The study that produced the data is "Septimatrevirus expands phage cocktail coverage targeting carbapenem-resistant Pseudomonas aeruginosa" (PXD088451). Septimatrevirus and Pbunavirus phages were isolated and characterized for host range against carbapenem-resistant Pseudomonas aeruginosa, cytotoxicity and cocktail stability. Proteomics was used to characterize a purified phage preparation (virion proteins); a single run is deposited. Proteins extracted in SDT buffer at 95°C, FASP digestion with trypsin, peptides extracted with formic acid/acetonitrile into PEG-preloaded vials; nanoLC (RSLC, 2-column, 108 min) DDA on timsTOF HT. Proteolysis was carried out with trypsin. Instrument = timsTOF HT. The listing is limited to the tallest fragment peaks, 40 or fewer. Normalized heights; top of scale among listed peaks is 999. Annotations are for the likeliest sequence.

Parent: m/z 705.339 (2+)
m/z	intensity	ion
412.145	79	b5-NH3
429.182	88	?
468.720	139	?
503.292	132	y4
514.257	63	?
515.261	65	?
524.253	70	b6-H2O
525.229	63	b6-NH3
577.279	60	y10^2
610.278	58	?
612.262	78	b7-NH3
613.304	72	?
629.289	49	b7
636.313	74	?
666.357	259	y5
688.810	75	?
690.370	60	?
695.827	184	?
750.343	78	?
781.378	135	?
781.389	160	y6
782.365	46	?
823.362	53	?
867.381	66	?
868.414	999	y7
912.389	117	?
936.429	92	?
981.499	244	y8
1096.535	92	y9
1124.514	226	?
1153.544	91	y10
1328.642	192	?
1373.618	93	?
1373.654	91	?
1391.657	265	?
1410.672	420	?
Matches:
* ANAGDISDYSLQR (99%)
Mods: none
Calculated mass: 1408.6583 Da
Intensity explained: 46%
Backbone bonds with an ion: 7 of 12
Neutral mass: 1408.663 Da
Residues whose order the peaks leave open: A1-A3, S10-R13